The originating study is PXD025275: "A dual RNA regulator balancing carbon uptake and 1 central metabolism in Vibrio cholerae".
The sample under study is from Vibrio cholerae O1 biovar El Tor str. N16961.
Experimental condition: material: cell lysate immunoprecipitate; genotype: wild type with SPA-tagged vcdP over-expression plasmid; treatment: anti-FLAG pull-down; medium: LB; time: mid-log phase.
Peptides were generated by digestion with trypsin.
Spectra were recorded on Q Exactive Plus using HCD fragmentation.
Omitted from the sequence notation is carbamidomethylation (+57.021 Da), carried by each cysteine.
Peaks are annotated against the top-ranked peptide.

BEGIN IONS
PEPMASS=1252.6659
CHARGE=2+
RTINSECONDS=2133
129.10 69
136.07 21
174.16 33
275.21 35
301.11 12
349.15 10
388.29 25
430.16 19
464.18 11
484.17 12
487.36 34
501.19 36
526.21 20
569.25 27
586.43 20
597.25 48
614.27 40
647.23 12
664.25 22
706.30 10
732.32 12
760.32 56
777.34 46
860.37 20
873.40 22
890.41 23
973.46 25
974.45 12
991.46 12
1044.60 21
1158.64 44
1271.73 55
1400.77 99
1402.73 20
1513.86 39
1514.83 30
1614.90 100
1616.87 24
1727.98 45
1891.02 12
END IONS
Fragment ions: 275.21 = y(2) +KK | 388.29 = y(3) +I | 487.36 = y(4) +V | 586.43 = y(5) +V | 1044.60 = y(9) | 1158.64 = y(10) +N | 1271.73 = y(11) +L | 1400.77 = y(12) +E | 1513.86 = y(13) +I | 1614.90 = y(14) +T | 1727.98 = y(15) +I | 614.27 = b(6) | 777.34 = b(7) +Y | 991.46 = b(9) +IT | 129.10 = y(1)-H2O | 526.21 = b(5)-NH3 | 597.25 = b(6)-NH3 | 760.32 = b(7)-NH3 | 873.40 = b(8)-NH3 | 973.46 = b(9)-H2O | 974.45 = b(9)-NH3 | 301.11 = DNA internal | 349.15 = NAY internal | 430.16 = AEDN internal | 464.18 = DNAY internal | 136.07 = imm Y
First choice: IAEDNAYITIELNTNNEVVIKK
Match probability: 99%
Chemical formula: C110H182N28O38 | Monoisotopic mass: 2503.3170 Da | Precursor mass error: +0.1 ppm | Share of listed intensity explained: 76% | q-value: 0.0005 | From protein: Sec translocon accessory complex subunit YajC (VC_0742, Q9KTY8) | Protein's organism: Vibrio cholerae | Measured neutral mass: 2503.317 Da | Residues the ladder does not order: I1-A6, T14-E17